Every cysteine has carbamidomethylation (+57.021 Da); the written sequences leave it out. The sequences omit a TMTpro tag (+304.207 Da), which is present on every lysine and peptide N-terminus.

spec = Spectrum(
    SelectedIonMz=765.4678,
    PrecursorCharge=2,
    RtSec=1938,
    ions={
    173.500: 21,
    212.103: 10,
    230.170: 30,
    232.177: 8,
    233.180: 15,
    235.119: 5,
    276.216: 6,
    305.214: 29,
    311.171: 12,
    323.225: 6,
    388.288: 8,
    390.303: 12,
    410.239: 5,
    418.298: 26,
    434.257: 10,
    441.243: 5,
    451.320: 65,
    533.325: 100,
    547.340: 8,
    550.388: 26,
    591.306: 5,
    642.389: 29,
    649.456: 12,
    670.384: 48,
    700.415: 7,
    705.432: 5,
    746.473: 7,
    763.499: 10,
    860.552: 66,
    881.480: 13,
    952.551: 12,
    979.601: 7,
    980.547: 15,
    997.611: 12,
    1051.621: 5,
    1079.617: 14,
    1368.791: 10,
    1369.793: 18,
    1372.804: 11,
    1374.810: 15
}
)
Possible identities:
#1 LDHPNVVK	99%
Modifications: only the fixed ones | Intensity explained: 74% | Cleavages seen: 7 of 7 | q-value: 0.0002 | Protein's organism: Rattus norvegicus
Labelled peaks: y(1) at 451.320 | y(2) at 550.388 | y(3) at 649.456 | y(4) at 763.499 | y(5) at 860.552 | y(6) at 997.611 | b(1) at 418.298 | b(2) at 533.325 | b(3) at 670.384 | b(5) at 881.480 | b(5)++ at 441.243 | b(6) at 980.547 | b(7) at 1079.617 | y(4)-NH3 at 746.473 | a(1) at 390.303 | a(3) at 642.389 | a(6) at 952.551 | a(7) at 1051.621 | int. PN at 212.103 | int. HP at 235.119 | int. PNV at 311.171 | int. PNVV at 410.239 | intact tag at 305.214

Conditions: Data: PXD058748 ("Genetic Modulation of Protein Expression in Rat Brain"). Source organism: Rattus norvegicus. Protease: trypsin. Fragmentation was carried out by HCD, with Orbitrap Fusion as the instrument.